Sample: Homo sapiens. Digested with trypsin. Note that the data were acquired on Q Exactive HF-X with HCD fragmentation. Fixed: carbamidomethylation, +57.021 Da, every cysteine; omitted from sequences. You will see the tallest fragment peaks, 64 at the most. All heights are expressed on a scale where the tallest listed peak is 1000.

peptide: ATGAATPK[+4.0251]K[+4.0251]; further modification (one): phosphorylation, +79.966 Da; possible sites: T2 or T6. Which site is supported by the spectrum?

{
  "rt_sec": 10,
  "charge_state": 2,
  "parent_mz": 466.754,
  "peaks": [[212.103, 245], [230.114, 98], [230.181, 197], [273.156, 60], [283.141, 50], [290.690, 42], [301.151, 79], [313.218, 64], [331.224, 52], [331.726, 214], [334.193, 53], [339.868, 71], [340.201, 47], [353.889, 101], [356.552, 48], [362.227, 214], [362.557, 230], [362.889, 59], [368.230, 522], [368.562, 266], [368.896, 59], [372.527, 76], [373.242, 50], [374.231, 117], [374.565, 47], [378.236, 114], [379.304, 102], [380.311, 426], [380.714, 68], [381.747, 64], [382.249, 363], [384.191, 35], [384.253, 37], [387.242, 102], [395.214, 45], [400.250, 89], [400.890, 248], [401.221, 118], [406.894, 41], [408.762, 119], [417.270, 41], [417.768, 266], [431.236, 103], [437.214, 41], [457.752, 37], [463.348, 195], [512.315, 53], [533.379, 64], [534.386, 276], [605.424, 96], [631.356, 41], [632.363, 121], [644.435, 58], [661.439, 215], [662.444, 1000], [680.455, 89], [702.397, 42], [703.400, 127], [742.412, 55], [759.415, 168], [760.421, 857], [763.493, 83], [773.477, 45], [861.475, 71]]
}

T6 is the modified position, so the peptide reads ATGAAT[+79.9663]PK[+4.0251]K[+4.0251]. It is T6, and not T2, that fits y5 at 632.363, y6 at 703.400 and y7 at 760.421.

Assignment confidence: 90%
Peak assignments:
m/z 380.311: y3 +PK[+4.0251]K[+4.0251]
m/z 632.363: y5 +AT[+79.9663]
m/z 703.400: y6 +A
m/z 760.421: y7 +G
m/z 380.714: y7(2+)
m/z 861.475: y8 +T
m/z 431.236: y8(2+)
m/z 230.114: b3 +ATG
m/z 301.151: b4 +A
m/z 463.348: y4-98
m/z 534.386: y5-98
m/z 605.424: y6-98
m/z 662.444: y7-98
m/z 742.412: y7-18
m/z 331.726: y7-98(2+)
m/z 763.493: y8-98
m/z 382.249: y8-98(2+)
m/z 212.103: b3-18
m/z 283.141: b4-18
m/z 273.156: a4
m/z 417.768: prec-98(2+)
m/z 457.752: prec-18(2+)
m/z 230.181: int(PK[+4.0251])